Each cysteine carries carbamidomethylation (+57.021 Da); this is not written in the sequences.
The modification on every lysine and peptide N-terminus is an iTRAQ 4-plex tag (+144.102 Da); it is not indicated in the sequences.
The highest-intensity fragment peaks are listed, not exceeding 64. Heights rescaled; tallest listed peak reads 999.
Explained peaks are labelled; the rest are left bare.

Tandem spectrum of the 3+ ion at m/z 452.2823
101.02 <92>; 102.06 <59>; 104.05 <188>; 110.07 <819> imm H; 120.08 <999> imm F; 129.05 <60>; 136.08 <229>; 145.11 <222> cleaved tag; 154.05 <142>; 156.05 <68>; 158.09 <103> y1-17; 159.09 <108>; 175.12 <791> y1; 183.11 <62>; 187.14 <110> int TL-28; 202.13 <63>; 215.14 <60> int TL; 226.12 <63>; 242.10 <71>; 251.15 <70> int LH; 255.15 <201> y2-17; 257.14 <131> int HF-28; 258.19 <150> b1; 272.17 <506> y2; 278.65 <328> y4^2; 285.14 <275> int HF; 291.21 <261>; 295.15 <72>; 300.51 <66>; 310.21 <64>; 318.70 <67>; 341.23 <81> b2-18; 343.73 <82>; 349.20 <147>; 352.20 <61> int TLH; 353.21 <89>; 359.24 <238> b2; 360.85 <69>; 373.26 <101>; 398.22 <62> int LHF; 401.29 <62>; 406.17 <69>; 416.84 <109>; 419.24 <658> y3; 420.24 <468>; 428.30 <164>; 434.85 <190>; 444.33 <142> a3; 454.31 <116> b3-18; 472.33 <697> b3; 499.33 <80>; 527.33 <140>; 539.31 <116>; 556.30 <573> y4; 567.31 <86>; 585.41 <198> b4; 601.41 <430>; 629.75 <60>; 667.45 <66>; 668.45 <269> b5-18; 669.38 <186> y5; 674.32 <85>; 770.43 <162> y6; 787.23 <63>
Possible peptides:
* LTLLTLHFPR (high, 99%)
Elemental formula: C62[13C]3H107N16[15N]O14
Precursor error: -0.3 ppm
Intensity explained: 65%
Backbone bonds with an ion: 9 of 9
From protein: DNA repair endonuclease XPF (Ercc4, Q9QZD4)
Order taken from the database: none

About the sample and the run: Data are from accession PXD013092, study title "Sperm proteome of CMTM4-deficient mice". Source species: Mus musculus. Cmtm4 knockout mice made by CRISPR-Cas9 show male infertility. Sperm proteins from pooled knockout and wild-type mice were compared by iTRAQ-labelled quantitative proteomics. Recorded for this sample: material: sperm; itraq mix: Cmtm4 knockout and wild type. Protein cleavage by trypsin. Instrument | Q Exactive.